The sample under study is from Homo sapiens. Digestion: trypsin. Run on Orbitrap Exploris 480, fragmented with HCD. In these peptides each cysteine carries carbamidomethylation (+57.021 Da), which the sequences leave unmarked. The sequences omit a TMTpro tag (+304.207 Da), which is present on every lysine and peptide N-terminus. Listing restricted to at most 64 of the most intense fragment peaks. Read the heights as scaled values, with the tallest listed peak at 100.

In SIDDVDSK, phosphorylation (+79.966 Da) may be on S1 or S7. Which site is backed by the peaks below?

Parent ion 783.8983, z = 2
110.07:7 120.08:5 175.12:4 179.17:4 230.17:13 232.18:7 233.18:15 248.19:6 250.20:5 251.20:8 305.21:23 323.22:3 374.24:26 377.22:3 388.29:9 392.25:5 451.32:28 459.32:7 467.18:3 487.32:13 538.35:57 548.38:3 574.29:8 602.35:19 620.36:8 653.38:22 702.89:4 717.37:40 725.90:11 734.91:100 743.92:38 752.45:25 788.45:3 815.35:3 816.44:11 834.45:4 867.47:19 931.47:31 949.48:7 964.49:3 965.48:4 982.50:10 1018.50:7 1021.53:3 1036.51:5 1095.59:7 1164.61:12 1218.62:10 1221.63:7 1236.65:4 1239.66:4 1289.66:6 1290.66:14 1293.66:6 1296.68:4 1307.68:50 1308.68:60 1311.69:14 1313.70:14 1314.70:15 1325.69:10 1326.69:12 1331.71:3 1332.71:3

The evidence from y2 at 538.35, y3 at 653.38 and y4 at 752.45 fits S1 and not S7. Site = S1; peptide = S[+79.9663]IDDVDSK.

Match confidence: 99%
Assignments:
- p-H3PO4 2+, 734.91
- y2, 538.35
- b4-H3PO4, 717.37
- b6-H3PO4, 931.47
- y1, 451.32
- y4, 752.45
- cleaved tag, 305.21
- y3, 653.38
- y5, 867.47
- b3-H3PO4, 602.35
- b2-H3PO4, 487.32
- b5-H3PO4, 816.44
- y6, 982.50
- b7-H3PO4, 1018.50
- y7, 1095.59
- y6-NH3, 965.48
- y6-H2O, 964.49
- b4, 815.35